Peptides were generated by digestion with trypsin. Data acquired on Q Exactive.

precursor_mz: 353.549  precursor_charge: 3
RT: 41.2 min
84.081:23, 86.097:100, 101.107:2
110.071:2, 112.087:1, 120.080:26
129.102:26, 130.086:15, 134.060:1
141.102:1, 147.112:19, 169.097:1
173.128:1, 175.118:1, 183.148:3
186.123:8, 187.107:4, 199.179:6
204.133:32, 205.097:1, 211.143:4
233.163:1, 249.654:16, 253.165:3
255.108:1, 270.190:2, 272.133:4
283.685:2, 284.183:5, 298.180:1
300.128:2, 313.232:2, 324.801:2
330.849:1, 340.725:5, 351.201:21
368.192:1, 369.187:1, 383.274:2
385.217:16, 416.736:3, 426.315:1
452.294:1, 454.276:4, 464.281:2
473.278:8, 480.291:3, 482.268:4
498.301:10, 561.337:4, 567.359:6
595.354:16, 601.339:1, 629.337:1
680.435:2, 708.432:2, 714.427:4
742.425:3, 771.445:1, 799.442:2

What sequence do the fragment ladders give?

The precursor is at m/z 353.549, its charge is 3+, and its neutral mass is 1057.625 Da.

y series, reading in from the C-terminus, initial value water plus a proton (19.018):
y1 147.112: +128.094 = K
y2 204.133: +57.021 = G
y3 351.201: +147.068 = F
y4 464.281: +113.080 = L/I
y5 561.337: +97.056 = P
Final y -> MH+: 497.30 = a stretch of undetermined residues

From the N-terminus, the b series, with one proton (1.007) as its origin:
b(n) 383.274: +382.267 = a stretch of undetermined residues
b(n) 498.301: +115.027 = D
b(n) 595.354: +97.053 = P
b(n) 708.432: +113.078 = L/I
From the last b ion to the whole peptide (MH+ - H2O): 332.19 = a stretch of undetermined residues

From these steps alone: [382.267 Da]DPLFGK. Each L may be isoleucine.

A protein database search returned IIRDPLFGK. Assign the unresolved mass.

- IIR: calculated 382.269, observed 382.267
The peptide's calculated mass is 1057.628 Da.

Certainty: secure
Identified fragments: 84.081 immonium K-NH3, 86.097 immonium L/I, 101.107 immonium K, 112.087 immonium R-NH3, 120.080 immonium F, 129.102 y1-H2O, 130.086 y1-NH3, 147.112 y1, 183.148 internal PL-CO, 186.123 y2-H2O, 187.107 y2-NH3, 199.179 a2, 204.133 y2, 205.097 internal FG, 211.143 internal PL, 249.654 b4^2, 270.190 internal IR, 272.133 internal RD, 298.180 b5^2, 351.201 y3, 369.187 internal RDP, 383.274 b3, 385.217 internal IRD, 416.736 y7^2, 464.281 y4, 473.278 y8^2, 480.291 b4-H2O, 482.268 internal IRDP, 498.301 b4, 561.337 y5, 567.359 a5, 595.354 b5, 708.432 b6